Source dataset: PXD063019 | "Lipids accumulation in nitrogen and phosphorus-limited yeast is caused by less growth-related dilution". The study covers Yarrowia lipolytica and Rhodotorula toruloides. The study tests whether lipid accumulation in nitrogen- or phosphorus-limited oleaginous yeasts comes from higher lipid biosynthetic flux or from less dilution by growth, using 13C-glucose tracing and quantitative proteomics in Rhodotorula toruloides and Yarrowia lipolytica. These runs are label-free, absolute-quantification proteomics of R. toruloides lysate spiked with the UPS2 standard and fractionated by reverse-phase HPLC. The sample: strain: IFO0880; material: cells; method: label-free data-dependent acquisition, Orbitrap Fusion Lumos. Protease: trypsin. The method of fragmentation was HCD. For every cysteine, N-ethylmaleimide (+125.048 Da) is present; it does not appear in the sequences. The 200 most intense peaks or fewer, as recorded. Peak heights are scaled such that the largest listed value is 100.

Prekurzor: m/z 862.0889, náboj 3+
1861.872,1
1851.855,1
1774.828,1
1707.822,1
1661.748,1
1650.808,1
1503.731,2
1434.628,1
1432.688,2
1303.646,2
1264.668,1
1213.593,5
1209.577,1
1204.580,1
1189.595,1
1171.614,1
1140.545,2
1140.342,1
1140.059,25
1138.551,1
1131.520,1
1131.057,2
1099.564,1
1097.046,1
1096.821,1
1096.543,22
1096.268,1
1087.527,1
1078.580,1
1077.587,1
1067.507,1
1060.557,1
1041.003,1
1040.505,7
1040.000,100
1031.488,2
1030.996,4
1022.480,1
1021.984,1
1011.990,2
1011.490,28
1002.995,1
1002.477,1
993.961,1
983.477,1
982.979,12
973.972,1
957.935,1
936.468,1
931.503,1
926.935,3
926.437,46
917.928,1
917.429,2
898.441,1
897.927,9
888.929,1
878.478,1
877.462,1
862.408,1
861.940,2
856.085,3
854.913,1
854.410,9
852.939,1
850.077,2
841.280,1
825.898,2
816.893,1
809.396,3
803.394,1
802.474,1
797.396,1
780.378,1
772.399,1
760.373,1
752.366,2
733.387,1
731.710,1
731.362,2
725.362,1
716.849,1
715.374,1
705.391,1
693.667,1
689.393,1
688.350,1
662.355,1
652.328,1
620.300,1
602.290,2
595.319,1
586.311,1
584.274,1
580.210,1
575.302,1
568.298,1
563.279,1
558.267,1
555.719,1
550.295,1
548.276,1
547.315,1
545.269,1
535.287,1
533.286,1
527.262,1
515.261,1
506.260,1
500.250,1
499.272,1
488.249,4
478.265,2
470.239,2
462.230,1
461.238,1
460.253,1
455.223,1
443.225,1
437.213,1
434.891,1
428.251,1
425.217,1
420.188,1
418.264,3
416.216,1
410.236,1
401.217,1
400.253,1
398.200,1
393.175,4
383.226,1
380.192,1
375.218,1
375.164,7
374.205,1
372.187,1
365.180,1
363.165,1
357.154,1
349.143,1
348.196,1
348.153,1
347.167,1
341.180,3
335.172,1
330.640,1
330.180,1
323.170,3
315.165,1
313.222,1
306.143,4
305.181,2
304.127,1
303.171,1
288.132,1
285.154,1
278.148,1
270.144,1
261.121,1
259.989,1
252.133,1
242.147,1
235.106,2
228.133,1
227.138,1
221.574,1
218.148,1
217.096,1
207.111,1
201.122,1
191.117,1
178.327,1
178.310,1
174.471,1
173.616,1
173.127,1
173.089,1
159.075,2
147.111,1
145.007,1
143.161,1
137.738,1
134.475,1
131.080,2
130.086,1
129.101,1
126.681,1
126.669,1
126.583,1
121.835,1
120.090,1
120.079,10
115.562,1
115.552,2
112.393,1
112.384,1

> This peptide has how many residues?
25 residues in total.

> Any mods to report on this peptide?
No, nothing to report.

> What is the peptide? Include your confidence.
SAFSLGGLGSGFAENEEELRDLSAK [secure]

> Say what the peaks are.
120.079 immonium F, 129.101 y1-H2O, 130.086 y1-NH3, 131.080 a2, 147.111 y1, 159.075 b2, 201.122 y2-NH3, 207.111 internal-FS-CO, 217.096 internal-FS-H2O, 218.148 y2, 228.133 internal-LGG, 235.106 internal-FS, 278.148 a3, 285.154 internal-GGLG, 288.132 b3-H2O, 305.181 y3, 306.143 b3, 315.165 internal-SLGG, 348.153 internal-FAE, 363.165 internal-SGFA, 365.180 a4, 375.164 b4-H2O, 393.175 b4, 400.253 y4-H2O, 418.264 y4, 478.265 a5, 488.249 b5-H2O, 506.260 b5, 535.287 a6, 545.269 b6-H2O, 563.279 b6, 602.290 b7-H2O, 620.300 b7, 652.328 y11++, 689.393 y6, 705.391 a8, 715.374 b8-H2O, 716.849 y12++, 733.387 b8, 752.366 y13++, 760.373 y22+++, 772.399 b9-H2O, 802.474 y7, 809.396 y23+++, 816.893 y14-H2O++, 825.898 y14++, 854.410 y15++, 854.913 y15++ iso1, 856.085 precursor-H2O+++, 888.929 y16-H2O++, 897.927 y16++, 917.429 y17-H2O++, 917.928 y17-H2O++ iso1, 926.437 y17++, 926.935 y17++ iso1, 973.972 y18-H2O++, 982.979 y18++, 983.477 y18++ iso1, 1002.477 y19-H2O++, 1011.490 y19++, 1011.990 y19++ iso1, 1030.996 y20-H2O++, 1040.000 y20++, 1040.505 y20++ iso1, 1041.003 y20++ iso2, 1060.557 y9, 1087.527 y21-H2O++, 1096.543 y21++, 1097.046 y21++ iso1, 1131.057 y22-H2O++, 1140.059 y22++, 1140.545 b22++, 1189.595 y10, 1204.580 y23-H2O++, 1213.593 y23++, 1303.646 y11, 1432.688 y12, 1503.731 y13, 1707.822 y15, 1851.855 y17